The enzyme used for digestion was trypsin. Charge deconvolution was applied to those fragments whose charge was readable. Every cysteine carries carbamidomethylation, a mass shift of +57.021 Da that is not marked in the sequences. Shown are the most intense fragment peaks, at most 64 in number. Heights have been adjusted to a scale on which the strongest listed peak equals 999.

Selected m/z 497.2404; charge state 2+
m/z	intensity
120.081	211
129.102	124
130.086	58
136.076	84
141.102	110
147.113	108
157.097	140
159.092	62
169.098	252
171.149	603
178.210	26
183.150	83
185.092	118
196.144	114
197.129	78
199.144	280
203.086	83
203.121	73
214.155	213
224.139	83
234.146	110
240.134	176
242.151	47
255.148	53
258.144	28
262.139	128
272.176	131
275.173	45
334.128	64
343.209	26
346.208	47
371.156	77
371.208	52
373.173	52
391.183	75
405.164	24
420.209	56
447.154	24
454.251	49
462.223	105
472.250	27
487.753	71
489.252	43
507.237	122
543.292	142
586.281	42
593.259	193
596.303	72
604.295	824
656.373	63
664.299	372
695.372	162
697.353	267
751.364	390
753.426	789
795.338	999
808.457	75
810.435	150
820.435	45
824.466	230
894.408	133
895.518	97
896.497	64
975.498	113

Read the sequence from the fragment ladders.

The precursor has m/z 497.2404 and charge 2+, which gives a neutral mass of 992.466 Da.

Series: y; read from: C-terminus; start: water plus a proton (19.018):
y1 147.113: +128.095 = K
y2 262.139: +115.026 = D
y3 391.183: +129.044 = E
y4 462.223: +71.040 = A
y5 593.259: +131.036 = M
y6 664.299: +71.040 = A
y7 795.338: +131.039 = M
y8 894.408: +99.070 = V
From the last y ion to the whole peptide (MH+): 99.07 = V

Match = VVMAMAEDK, mass (calc.) = 992.467 Da.

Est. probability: 99%
What each peak is: 129.102 [y_1-H2O], 130.086 [y_1-NH3], 147.113 [y_1], 171.149 [a_2], 199.144 [b_2], 262.139 [y_2], 334.128 [int(MAM)], 373.173 [y_3-H2O], 391.183 [y_3], 405.164 [int(MAMA)], 447.154 [int(MAED)], 462.223 [y_4], 593.259 [y_5], 664.299 [y_6], 795.338 [y_7], 894.408 [y_8]